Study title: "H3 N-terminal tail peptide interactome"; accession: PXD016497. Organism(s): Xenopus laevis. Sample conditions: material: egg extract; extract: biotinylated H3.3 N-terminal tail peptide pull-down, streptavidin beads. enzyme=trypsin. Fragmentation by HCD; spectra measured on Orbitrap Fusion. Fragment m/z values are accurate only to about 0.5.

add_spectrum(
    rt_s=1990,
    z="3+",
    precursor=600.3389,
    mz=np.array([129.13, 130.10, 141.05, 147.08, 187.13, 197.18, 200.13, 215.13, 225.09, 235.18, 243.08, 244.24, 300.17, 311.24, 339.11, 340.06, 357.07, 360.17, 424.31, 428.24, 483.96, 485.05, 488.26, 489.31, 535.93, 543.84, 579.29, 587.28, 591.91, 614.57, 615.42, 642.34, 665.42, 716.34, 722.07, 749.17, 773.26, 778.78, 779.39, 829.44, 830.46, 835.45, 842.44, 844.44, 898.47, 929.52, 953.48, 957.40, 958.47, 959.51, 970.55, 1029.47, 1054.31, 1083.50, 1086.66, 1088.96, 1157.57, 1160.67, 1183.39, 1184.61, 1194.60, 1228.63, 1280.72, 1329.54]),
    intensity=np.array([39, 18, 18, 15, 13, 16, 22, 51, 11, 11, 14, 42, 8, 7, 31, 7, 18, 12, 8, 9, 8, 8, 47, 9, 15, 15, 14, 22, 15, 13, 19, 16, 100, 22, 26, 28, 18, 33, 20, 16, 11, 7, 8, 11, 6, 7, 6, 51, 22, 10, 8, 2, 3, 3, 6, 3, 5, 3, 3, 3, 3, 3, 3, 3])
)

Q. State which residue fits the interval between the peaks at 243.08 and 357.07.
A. The gap is 113.99, which matches asparagine (N), residue mass 114.04.

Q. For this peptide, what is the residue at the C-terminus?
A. Lysine, written K.

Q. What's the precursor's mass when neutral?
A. 1797.995 Da. Working: subtract the proton mass 1.00728 from the m/z, then multiply by 3.

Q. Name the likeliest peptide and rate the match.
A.
1) ELNITAAKEIEVGAGRK, probability 0.99

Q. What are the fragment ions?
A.
* 129.13 = y1-H2O
* 147.08 = y1
* 215.13 = a2
* 225.09 = b2-H2O
* 243.08 = b2
* 339.11 = b3-H2O
* 357.07 = b3
* 360.17 = y3
* 488.26 = y5
* 489.31 = y5 iso1
* 543.84 = y10^2+
* 579.29 = y11^2+
* 587.28 = y6
* 642.34 = b6
* 665.42 = y13^2+
* 716.34 = y7
* 722.07 = y14^2+
* 749.17 = b15^2+
* 778.78 = y15^2+
* 829.44 = y8
* 830.46 = y8 iso1
* 835.45 = y16^2+
* 953.48 = b9-NH3
* 970.55 = b9
* 1083.50 = b10
* 1086.66 = y10
* 1157.57 = y11
* 1194.60 = b11-H2O
* 1228.63 = y12

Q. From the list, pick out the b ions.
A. b2, b3, b6, b9, b10 and b15.

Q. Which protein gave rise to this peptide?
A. Small ribosomal subunit protein eS7 (rps7, P02362), residues 42 to 58; number of other genes with the same peptide: 2.

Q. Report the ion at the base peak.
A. The peak at m/z 665.42 is y13^2+: the last 13 residues (TAAKEIEVGAGRK), charge 2+.